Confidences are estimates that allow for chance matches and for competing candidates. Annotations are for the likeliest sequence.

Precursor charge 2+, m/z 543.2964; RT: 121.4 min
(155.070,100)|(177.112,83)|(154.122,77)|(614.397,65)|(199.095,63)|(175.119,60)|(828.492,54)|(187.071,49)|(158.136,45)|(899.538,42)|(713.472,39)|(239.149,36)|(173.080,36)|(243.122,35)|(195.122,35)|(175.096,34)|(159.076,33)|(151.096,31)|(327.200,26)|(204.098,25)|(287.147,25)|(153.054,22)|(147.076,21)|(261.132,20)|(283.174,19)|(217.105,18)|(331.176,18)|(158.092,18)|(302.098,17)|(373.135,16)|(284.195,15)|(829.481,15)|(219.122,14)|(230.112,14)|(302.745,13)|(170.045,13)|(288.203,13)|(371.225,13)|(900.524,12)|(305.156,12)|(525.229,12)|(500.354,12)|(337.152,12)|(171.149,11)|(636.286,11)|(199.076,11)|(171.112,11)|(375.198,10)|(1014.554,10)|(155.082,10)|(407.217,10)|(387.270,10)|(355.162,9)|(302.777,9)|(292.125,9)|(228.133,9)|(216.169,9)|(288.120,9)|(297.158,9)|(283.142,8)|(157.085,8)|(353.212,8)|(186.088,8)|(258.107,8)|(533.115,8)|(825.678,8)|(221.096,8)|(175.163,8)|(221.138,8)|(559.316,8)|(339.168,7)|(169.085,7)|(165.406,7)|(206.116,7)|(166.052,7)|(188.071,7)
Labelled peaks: y1-NH3 = 158.092 | a2 = 159.076 | y1 = 175.119 | b2 = 187.071 | a3 = 230.112 | b3 = 258.107 | y2 = 288.203 | int DAD = 302.098 | int VNL = 327.200 | b4 = 373.135 | y3 = 387.270 | y4 = 500.354 | y5 = 614.397 | y6 = 713.472 | y7 = 828.492 | y8 = 899.538 | y9 = 1014.554
Peptide: ADADVNLVIR
Conf.: near certain, 99%
Modified residues: none | Elemental formula: C46H80N14O16 | Calculated monoisotopic mass: 1084.5877 Da | Precursor mass error: -8.7 ppm | Bonds covered: 9 of 9 | Species: Chlamydomonas reinhardtii | Termini: one end was not made by the enzyme

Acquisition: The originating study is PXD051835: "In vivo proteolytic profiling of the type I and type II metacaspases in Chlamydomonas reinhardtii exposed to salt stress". Organism(s): Chlamydomonas reinhardtii. Proteolytic enzyme: trypsin. Data were collected with HCD fragmentation on Q Exactive HF.